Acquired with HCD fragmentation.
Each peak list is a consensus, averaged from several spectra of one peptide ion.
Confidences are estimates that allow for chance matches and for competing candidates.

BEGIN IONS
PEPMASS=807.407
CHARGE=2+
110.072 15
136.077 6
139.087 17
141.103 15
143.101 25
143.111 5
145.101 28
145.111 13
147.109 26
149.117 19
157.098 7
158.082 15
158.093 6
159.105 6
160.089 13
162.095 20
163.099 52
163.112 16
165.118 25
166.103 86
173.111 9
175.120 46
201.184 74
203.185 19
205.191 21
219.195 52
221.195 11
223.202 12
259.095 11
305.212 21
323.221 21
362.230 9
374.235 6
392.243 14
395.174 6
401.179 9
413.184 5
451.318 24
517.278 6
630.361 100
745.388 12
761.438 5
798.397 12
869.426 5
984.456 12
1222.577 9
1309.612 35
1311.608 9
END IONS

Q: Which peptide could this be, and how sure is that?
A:
- (+304.21)-SNEYAN(+0.98)LVGGER (confidence 0.99)

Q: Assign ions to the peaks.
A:
175.120 y1
517.278 y5
630.361 y6
745.388 y7
1222.577 y11
392.243 b1
798.397 b4
869.426 b5
984.456 b6
158.093 y1-NH3
401.179 y4-NH3
136.077 Y immonium
305.212 intact tag

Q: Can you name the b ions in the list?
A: b1, b4, b5 and b6.

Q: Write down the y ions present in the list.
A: y1, y5, y6, y7 and y11.

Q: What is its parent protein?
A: Phosphoenolpyruvate synthase (ppsA, P23538), residues 584 to 595.